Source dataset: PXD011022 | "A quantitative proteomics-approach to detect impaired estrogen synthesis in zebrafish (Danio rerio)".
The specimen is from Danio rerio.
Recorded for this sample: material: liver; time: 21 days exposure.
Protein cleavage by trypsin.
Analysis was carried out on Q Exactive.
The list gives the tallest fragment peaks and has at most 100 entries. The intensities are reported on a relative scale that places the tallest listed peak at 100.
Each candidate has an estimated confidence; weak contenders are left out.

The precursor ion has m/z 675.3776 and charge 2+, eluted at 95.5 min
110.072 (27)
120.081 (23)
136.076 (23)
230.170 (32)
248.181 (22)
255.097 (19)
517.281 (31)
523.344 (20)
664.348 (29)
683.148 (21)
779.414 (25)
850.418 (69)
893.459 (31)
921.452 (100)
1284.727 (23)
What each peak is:
- b7, 921.45
- b6, 850.42
- tag ion, 230.17
- b3, 517.28
- a7, 893.46
- b4, 664.35
- immonium F, 120.08
Possible identities:
1) [TMT6plex]-GTEFEGAIIAL - 75%
Observed mass: 1348.741 Da